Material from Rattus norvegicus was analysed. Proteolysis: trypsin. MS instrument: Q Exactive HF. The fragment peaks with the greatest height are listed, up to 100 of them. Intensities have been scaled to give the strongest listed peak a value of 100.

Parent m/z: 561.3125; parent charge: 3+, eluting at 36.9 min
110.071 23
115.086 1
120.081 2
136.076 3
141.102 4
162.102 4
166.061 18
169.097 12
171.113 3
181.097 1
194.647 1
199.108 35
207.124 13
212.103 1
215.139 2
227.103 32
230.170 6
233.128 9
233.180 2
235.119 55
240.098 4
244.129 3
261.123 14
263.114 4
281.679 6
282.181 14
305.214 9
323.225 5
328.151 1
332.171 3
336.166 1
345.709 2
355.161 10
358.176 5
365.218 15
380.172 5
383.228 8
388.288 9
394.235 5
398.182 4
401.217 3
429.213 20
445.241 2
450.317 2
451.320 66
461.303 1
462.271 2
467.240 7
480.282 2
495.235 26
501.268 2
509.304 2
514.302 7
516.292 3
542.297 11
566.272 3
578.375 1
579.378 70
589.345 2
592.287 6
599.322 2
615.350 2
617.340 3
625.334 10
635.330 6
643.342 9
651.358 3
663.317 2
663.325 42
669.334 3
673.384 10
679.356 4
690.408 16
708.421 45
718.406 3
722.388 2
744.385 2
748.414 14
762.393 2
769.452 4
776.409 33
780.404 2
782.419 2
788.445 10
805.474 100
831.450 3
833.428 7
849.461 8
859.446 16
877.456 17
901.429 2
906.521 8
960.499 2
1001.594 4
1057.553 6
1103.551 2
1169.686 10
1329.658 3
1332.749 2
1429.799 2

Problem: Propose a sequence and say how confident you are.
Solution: PHPYPALTPEQK[+304.2071] - confident, 99%

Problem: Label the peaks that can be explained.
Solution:
  451.320 y1 +K[+304.2071]
  579.378 y2 +Q
  708.421 y3 +E
  805.474 y4 +P
  906.521 y5 +T
  235.119 b2 +PH
  332.171 b3 +P
  495.235 b4 +Y
  592.287 b5 +P
  663.325 b6 +A
  776.409 b7 +L
  877.456 b8 +T
  1103.551 b10 +PE
  281.679 y2-NH3^2
  690.408 y3-H2O
  345.709 y3-H2O^2
  788.445 y4-NH3
  394.235 y4-H2O^2
  1001.594 y6-H2O
  1169.686 y8-H2O
  1332.749 y9-H2O
  1429.799 y10-H2O
  859.446 b8-H2O
  207.124 a2
  467.240 a4
  635.330 a6
  748.414 a7
  849.461 a8
  141.102 internal-PA-CO
  169.097 internal-PA
  171.113 internal-TP-CO
  181.097 internal-TP-H2O
  199.108 internal-TP
  215.139 internal-LT
  227.103 internal-PE
  233.128 internal-PY-CO
  261.123 internal-PY
  282.181 internal-PAL
  328.151 internal-TPE
  355.161 internal-PEQ
  358.176 internal-PYP
  383.228 internal-PALT
  398.182 internal-HPY
  429.213 internal-PYPA
  480.282 internal-PALTP
  542.297 internal-PYPAL
  643.342 internal-PYPALT
  110.071 imm. H
  136.076 imm. Y
  305.214 tag ion

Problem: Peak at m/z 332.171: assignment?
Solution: That peak, m/z 332.171, is b3: the first 3 residues (PHP), charge 1+.

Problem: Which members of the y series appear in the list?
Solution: y1, y2, y3, y4 and y5.

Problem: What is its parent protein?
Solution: Fructose-bisphosphate aldolase A (Aldoa, P05065), residues 2 to 13 (not unique: other genes encoding it, 1).